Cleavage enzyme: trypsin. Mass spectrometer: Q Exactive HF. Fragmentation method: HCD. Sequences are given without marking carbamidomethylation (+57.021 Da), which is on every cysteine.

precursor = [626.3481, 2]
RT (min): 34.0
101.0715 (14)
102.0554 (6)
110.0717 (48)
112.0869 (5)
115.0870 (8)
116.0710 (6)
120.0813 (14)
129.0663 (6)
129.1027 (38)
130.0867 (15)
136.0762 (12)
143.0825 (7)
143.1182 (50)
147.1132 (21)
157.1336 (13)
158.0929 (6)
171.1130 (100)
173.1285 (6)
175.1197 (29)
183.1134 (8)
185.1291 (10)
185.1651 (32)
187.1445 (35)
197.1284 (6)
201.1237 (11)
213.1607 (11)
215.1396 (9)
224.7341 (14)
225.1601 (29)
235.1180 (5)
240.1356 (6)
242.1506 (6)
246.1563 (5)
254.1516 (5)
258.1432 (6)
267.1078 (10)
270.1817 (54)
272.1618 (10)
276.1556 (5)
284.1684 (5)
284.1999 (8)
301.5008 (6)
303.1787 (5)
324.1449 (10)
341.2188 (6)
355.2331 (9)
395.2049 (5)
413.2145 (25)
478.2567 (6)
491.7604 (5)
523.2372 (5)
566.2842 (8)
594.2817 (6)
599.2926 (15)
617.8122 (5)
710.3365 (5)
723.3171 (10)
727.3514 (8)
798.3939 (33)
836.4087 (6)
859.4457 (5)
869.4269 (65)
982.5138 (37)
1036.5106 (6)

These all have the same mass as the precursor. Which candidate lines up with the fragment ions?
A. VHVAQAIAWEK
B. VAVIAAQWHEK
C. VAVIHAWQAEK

The answer is B.

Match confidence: very strong, 99%
Fragment assignments:
101.0715	imm(Q)
102.0554	imm(E)
110.0717	imm(H)
115.0870	int AA-CO
129.1027	y1-H2O
130.0867	y1-NH3
143.0825	int AA
143.1182	a2
147.1132	y1
157.1336	int IA-CO
171.1130	b2
185.1291	int IA
185.1651	int VI-CO
213.1607	int VI
258.1432	y2-H2O
267.1078	int HE
270.1817	b3
276.1556	y2
284.1999	int AVI
324.1449	int WH
355.2331	int AVIA
395.2049	y3-H2O
413.2145	y3
491.7604	y8^2
599.2926	y4
727.3514	y5
798.3939	y6
869.4269	y7
982.5138	y8